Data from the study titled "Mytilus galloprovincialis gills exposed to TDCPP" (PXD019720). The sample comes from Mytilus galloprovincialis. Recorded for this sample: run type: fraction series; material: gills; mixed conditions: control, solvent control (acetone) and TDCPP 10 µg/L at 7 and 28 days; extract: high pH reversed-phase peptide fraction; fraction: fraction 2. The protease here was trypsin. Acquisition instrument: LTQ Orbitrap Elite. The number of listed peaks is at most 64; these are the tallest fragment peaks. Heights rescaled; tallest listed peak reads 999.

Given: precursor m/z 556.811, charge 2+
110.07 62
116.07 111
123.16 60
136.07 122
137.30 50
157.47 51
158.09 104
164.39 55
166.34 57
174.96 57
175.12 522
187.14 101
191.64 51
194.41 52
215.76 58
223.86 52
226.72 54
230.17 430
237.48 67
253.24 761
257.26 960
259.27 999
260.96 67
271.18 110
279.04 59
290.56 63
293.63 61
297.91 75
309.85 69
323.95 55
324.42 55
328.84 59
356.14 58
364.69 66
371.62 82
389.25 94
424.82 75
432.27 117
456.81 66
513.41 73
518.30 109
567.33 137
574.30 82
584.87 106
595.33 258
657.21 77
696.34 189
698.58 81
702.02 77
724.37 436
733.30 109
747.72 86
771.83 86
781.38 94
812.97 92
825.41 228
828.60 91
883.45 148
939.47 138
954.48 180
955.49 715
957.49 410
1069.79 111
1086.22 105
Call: [TMT6plex]-TTYETLR
Posterior probability: 90%
Molecular formula: C46[13C]4H82N11[15N]O16; Matched intensity: 26%; Bond coverage: 5 of 6; Protein: Protocadherin Fat 4 (MGAL_10B063064, A0A8B6DLH2); Neutral mass: 1111.607 Da
Explained peaks: 175.12 [y1]; 724.37 [b4]; 230.17 [whole tag]; 595.33 [b3]; 825.41 [b5]; 567.33 [a3]; 136.07 [imm(Y)]; 432.27 [b2]; 271.18 [y2-NH3]; 518.30 [y4]; 158.09 [y1-NH3]; 389.25 [y3]